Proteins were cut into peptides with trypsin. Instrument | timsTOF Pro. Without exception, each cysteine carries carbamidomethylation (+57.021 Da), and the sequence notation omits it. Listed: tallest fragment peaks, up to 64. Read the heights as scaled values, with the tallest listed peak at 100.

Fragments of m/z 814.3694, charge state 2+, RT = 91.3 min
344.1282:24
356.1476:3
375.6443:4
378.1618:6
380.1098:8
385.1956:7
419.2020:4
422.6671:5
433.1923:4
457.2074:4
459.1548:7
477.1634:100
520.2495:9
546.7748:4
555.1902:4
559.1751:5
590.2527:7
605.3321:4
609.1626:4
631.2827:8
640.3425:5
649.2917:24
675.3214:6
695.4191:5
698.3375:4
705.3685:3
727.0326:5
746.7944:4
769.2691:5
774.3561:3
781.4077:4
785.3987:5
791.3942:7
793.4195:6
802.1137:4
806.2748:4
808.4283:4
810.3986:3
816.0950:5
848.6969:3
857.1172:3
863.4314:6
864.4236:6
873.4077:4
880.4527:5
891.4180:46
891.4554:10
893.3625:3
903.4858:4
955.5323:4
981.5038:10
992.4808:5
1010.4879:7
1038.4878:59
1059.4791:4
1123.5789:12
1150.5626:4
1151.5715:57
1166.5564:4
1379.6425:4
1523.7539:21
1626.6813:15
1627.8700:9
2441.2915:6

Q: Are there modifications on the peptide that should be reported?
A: Yes; cyclisation to pyroglutamate on the N-terminus.

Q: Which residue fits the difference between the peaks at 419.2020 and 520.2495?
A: The residue mass of threonine (T) is 101.0477, which matches the gap of 101.0475.

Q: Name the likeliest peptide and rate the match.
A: [-17.0265]-QHLGTELEFLPMDD, 99%

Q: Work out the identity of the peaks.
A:
- internal PMD, 344.1282
- y3, 380.1098
- b4, 419.2020
- internal LPMD, 457.2074
- y4-18, 459.1548
- y4, 477.1634
- b5, 520.2495
- y5, 590.2527
- b6-18, 631.2827
- b6, 649.2917
- b8-18, 873.4077
- b8, 891.4180
- a9, 1010.4879
- b9, 1038.4878
- a10, 1123.5789
- b10, 1151.5715